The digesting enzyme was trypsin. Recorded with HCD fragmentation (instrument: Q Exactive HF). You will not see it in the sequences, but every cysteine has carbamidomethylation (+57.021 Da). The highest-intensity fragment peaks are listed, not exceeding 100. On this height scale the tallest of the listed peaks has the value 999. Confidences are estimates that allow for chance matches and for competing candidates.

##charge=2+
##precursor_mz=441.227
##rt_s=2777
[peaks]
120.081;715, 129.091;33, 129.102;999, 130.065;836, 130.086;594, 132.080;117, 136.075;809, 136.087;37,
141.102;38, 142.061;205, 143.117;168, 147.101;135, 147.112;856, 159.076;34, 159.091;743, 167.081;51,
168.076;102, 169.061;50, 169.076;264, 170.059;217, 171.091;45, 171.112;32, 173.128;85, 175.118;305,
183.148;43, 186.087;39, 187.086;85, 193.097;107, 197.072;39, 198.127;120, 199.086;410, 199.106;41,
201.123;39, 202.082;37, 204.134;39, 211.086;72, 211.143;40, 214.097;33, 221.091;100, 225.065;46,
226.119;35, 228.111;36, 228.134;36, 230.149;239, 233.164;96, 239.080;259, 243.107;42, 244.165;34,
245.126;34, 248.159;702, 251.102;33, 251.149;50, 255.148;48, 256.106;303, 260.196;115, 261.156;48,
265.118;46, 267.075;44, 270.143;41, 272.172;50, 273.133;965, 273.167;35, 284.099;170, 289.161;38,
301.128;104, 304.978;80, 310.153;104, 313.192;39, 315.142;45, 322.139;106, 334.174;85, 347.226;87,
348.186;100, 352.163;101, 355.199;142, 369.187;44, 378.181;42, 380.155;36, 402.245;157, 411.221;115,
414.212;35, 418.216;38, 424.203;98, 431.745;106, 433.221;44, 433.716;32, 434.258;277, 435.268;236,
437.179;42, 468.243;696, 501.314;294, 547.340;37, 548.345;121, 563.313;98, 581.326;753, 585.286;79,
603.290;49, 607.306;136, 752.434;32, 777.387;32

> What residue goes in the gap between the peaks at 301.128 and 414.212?
Observed 113.084, residue mass 113.084, matched to leucine or isoleucine (L/I).

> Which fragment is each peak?
147.112 -> y1, 248.159 -> y2, 411.221 -> y3, 468.243 -> y4, 581.326 -> y5, 301.128 -> b2, 414.212 -> b3, 129.102 -> y1-H2O, 130.086 -> y1-NH3, 230.149 -> y2-H2O, 563.313 -> y5-H2O, 284.099 -> b2-NH3, 273.133 -> a2, 143.117 -> LG-CO internal, 171.112 -> LG internal, 193.097 -> GY-CO internal, 221.091 -> GY internal, 265.118 -> YT internal, 322.139 -> GYT internal, 334.174 -> LGY internal, 136.075 -> Imm-Y, 159.091 -> Imm-W

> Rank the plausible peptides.
NWLGYTK, probability 0.99

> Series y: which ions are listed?
y1, y2, y3, y4 and y5.

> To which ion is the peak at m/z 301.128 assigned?
That peak, m/z 301.128, is b2: the first 2 residues (NW), charge 1+.

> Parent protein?
Spermatogenesis-defective protein 39 homolog (Vipas39, Q8BGQ1), residues 392 to 398.

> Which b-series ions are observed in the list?
b2 and b3.